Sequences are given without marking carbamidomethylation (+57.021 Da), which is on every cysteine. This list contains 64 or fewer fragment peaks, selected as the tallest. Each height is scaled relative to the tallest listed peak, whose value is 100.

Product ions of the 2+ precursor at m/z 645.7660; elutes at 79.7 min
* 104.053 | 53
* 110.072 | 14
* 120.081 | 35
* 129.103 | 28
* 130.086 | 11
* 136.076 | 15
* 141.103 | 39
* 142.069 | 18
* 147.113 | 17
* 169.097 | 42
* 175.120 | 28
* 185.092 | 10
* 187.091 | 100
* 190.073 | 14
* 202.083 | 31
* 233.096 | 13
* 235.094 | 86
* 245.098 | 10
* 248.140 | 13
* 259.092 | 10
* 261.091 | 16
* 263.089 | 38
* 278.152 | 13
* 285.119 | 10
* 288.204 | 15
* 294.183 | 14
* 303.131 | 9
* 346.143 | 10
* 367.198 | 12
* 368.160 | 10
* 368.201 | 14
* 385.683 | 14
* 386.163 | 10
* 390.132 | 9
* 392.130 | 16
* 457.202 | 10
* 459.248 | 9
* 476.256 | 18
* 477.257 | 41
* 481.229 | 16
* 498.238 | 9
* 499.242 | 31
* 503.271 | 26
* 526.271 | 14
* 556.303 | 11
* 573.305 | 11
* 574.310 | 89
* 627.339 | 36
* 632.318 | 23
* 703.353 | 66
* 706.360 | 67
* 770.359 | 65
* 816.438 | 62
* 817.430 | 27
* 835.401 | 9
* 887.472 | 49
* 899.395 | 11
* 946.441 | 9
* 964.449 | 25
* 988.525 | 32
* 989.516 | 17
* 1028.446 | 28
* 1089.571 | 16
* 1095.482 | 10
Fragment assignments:
147.11  y1
294.18  y2
526.27  y4
770.36  y6
385.68  y6 2+
899.40  y7
1028.45  y8
263.09  b2
392.13  b3
129.10  y1-H2O
130.09  y1-NH3
706.36  y6-CH4SO
835.40  y7-CH4SO
964.45  y8-CH4SO
1095.48  y9-CH4SO
235.09  a2
346.14  internal PM(+15.99)T
390.13  internal MEE
104.05  immonium M
120.08  immonium F
Best candidate: MMEEPM(+15.99)TMFK (fairly confident, 95%); or MMEEPMTM(+15.99)FK (doubtful, 5%)
Localization is not certain.
Mass error: +0.8 ppm | Matched intensity: 34% | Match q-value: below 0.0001 | Observed mass: 1289.517 Da | Order taken from the database: P5-M6, T7-M8

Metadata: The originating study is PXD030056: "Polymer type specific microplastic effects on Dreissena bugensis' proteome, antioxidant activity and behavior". The sample was sourced from Dreissena rostriformis bugensis. Peptides were generated by digestion with trypsin. Run on Q Exactive HF-X.